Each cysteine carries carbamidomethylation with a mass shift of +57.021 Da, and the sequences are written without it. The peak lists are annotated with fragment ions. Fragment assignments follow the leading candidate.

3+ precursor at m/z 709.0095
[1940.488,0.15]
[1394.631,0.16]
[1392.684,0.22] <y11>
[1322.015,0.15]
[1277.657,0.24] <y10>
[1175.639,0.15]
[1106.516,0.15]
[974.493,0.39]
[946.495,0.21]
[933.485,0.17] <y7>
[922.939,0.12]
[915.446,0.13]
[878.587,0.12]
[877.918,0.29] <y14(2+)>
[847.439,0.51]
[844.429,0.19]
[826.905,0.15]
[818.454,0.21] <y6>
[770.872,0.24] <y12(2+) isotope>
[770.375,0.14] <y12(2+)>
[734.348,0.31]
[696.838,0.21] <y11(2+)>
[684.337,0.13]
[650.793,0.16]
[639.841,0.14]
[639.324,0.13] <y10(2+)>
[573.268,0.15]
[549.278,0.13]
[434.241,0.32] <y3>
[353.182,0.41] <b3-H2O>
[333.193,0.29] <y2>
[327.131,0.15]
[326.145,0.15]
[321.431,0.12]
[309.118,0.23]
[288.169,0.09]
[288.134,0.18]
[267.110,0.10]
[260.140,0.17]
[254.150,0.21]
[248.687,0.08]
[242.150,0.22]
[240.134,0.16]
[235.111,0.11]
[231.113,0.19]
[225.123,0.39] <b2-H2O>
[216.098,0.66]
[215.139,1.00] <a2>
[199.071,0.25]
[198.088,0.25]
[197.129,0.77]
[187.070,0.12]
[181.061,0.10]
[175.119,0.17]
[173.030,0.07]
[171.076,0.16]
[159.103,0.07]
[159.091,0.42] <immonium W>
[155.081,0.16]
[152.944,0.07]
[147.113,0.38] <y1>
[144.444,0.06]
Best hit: ELQSQFDSEKDRLDTWK (confident)
Formula: C92H141N25O33; Monoisotopic mass: 2124.0124 Da; Error: -2.7 ppm; Intensity explained: 37%; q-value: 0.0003; Precursor neutral mass: 2124.007 Da

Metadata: The sample is from Madurella mycetomatis. Sample conditions: strain: MM55; material: mycelia; treatment: iron limitation; time: 7 days; medium: iron-deplete yeast nitrogen base with glucose and glutamine, pH 6.5; extract: SDS lysate, FASP tryptic digest. The protease here was trypsin. Spectra were recorded on Q Exactive using HCD fragmentation.